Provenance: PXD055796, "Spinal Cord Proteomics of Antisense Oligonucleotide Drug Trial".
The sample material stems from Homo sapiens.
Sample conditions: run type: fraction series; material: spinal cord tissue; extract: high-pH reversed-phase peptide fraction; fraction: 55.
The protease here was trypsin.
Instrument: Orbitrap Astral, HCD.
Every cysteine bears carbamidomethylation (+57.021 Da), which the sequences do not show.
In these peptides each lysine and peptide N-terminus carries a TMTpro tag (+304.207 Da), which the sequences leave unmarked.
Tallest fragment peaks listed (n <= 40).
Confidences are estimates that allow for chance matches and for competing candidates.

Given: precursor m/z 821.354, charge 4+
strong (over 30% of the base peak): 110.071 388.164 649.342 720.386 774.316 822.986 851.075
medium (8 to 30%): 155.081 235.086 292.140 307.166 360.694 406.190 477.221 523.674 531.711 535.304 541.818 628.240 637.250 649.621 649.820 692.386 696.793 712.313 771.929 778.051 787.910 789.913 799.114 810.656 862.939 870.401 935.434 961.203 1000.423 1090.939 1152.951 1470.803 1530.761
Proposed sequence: TENAVCGCSPGHFCIVQDGDHCAACR - 0.90
PTMs: only the fixed ones | Chemical formula: C125[13C]7H205N41[15N]2O45S5 | Intensity explained: 42% | Bonds covered: 8 of 25 | Protein: Tumor necrosis factor receptor superfamily member 14 (TNFRSF14, Q92956) | Position in protein: 114-139 | Species: Homo sapiens | Residues whose order the peaks leave open: T1-E2, V5-S9, P10-D20, A24-R26
Marked peaks: y6+ (774.32); b4+ (720.39); b3+ (649.34); internal AVCG (388.16); imm(H) (110.07); y17++ (1000.42); y4+ (477.22); a4+ (692.39); b2+ (535.30); internal PGH (292.14); y3+ (406.19); y5+ (637.25)